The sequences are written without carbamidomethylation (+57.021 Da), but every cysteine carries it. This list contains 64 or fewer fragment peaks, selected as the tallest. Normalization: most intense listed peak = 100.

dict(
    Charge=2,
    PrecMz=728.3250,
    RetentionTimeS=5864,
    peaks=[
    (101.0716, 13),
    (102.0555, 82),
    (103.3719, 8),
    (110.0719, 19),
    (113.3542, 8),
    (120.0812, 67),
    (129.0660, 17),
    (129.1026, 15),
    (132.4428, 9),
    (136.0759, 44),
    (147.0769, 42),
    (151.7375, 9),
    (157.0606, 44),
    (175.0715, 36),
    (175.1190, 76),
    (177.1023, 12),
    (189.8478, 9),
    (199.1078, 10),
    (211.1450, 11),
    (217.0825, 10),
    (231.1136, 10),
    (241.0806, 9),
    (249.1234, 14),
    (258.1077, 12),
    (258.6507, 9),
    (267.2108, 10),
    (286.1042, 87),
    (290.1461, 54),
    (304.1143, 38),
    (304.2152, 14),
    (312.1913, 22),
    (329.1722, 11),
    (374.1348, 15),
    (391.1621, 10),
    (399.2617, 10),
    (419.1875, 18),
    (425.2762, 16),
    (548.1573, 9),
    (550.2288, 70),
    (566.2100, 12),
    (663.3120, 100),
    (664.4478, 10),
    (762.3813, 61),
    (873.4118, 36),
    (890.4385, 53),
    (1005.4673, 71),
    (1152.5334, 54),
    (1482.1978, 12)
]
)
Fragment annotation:
175.1190,y1
290.1461,y2
419.1875,y3
550.2288,y4
663.3120,y5
762.3813,y6
890.4385,y7
1005.4673,y8
1152.5334,y9
175.0715,b2
304.1143,b3
566.2100,b5
873.4118,y7-NH3
157.0606,b2-H2O
286.1042,b3-H2O
147.0769,a2
217.0825,internal SE
391.1621,internal FDQ
101.0716,imm(Q)
102.0555,imm(E)
120.0812,imm(F)
Shortlist:
1) SSEFDQVLMEDR, probability 99%
PTMs: none
Formula: C60H94N16O24S
Precursor mass error: +0.5 ppm
Matched intensity: 74%
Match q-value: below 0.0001
Source protein: Guanine nucleotide-binding protein subunit alpha-13 (GNA13, Q14344)
Protein's organism: Homo sapiens
Precursor neutral mass: 1454.635 Da
Termini: one end was not made by the enzyme
Stretches of unproven order: none

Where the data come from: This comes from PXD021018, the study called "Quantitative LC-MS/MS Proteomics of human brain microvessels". Taxon: Homo sapiens. Label-free quantitative proteomics of microvessels isolated from human brain samples to measure drug-metabolizing enzymes, transporters and other proteins for use in physiologically based pharmacokinetic models. The samples are individual donor brains. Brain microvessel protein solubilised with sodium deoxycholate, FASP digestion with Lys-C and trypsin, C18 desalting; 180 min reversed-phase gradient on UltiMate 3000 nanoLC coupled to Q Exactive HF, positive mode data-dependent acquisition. Experimental condition: material: brain microvessels; extract: tryptic peptides (FASP). The sample was digested using trypsin. For these measurements the instrument was Q Exactive HF and fragmentation was done by HCD.